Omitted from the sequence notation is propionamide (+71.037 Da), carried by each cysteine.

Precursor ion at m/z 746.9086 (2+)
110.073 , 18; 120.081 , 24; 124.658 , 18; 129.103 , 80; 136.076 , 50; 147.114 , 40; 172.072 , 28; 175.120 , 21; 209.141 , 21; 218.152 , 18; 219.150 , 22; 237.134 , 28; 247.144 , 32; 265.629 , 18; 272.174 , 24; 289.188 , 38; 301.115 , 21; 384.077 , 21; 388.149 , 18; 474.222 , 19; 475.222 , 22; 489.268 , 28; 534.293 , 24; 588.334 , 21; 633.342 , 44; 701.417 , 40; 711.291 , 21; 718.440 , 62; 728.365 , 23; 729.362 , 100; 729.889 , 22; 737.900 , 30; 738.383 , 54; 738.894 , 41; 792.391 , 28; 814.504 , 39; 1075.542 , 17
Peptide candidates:
  NGESYKIIVAEAAK, almost certain
PTMs: none | Bonds covered: 10 of 13 | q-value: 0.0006 | Peptide ends: one end was not made by the enzyme
Peak identities: 129.10 = y1-H2O, 136.08 = imm. Y, 147.11 = y1, 701.42 = y7, 814.50 = y8, 289.19 = y3, 737.90 = parent-H2O 2+, 792.39 = b7, 172.07 = b2, 489.27 = y5, 301.12 = b3, 588.33 = y6, 218.15 = y2, 388.15 = b4

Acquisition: In terms of species, the sample is from Desulfofundulus sp. TPOSR. Sample conditions: strain: TPOSR (DSM 110707); genome: GCF_011393055.1; material: cells; treatment: lactate (20 mM) as electron donor; time: mid-exponential phase. Enzyme used for proteolysis: trypsin. Precursors were fragmented using HCD; instrument: Orbitrap Exploris 480.